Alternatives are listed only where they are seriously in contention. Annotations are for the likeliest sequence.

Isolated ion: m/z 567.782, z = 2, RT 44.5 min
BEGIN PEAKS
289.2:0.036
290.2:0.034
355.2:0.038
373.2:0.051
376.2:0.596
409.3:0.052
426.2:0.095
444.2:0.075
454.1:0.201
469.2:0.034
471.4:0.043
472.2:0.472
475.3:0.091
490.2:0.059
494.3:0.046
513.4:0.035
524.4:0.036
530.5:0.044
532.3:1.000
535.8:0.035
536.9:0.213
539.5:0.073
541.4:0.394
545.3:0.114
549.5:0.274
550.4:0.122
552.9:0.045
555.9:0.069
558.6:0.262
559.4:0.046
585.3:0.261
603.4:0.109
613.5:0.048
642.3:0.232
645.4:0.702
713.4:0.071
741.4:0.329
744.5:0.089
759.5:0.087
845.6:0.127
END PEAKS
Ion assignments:
* 289.2 = y2
* 376.2 = y3
* 475.3 = y4
* 532.3 = y5
* 645.4 = y6
* 744.5 = y7
* 845.6 = y8
* 490.2 = b4
* 603.4 = b5
* 759.5 = b7
* 373.2 = b3-18
* 472.2 = b4-18
* 585.3 = b5-18
* 642.3 = b6-18
* 741.4 = b7-18
* 558.6 = prec-18(2+)
Leading candidate: EC(cam)TVIGVSNR
Conf.: 99%
Alternatives: none
Share of listed intensity explained: 67%; Bonds covered: 7 of 9; Protein's organism: Staphylococcus aureus; Neutral mass: 1133.549 Da

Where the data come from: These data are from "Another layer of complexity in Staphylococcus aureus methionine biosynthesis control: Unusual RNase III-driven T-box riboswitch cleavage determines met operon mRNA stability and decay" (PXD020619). organism=Staphylococcus aureus subsp. aureus str. Newman. Enzyme used for proteolysis: trypsin. Spectra were acquired by CID fragmentation. Expect fragment mass errors of up to 0.5 m/z.